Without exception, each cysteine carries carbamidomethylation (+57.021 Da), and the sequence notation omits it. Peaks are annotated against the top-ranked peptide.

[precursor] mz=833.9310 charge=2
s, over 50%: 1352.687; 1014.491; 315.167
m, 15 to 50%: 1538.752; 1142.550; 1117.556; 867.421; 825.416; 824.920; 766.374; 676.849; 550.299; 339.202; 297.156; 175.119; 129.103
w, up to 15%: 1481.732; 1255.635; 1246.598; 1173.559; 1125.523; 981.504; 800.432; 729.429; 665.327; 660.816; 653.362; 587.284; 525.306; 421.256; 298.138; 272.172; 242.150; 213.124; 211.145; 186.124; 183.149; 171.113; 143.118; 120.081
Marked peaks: 1352.687 y(11) | 1014.491 y(8) | 315.167 b(3) | 550.299 y(4) | 1142.550 y(9) | 867.421 y(7) | 825.416 parent-NH3 2+ | 1538.752 y(13) | 676.849 y(11) 2+ | 175.119 y(1) | 1117.556 b(10) | 297.156 b(3)-H2O | 339.202 internal-PLQ | 824.920 parent-H2O 2+ | 766.374 y(6) | 1255.635 y(10) | 242.150 internal-LQ | 421.256 y(3) | 120.081 imm F | 653.362 b(6) | 183.149 internal-PL-CO | 1125.523 y(9)-NH3 | 525.306 b(5) | 186.124 b(2) | 211.145 internal-PL | 800.432 b(7) | 665.327 y(5) | 1246.598 b(11) | 298.138 b(3)-NH3 | 1481.732 y(12)
Proposed peptide: KGEPLQFTTDEFVR
ID confidence: confident, 99%
Chemical formula: C75H115N19O24
Theoretical neutral mass: 1665.8362 Da
Mass error: +6.7 ppm
Explained intensity: 88%
Residues whose order the peaks leave open: F12-V13

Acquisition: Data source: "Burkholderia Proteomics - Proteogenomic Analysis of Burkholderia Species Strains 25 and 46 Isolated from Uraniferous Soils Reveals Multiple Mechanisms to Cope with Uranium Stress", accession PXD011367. Species sampled: Burkholderia sp. H5.7(2011). Sample details: strain: SRS-46; genome: SAMN08567954; material: cells; treatment: untreated (no uranium); dose: 0 µM uranium; time: 1 day; medium: 4 M medium with 0.04% yeast extract. The proteins underwent trypsin digestion. Spectra were acquired on Q Exactive.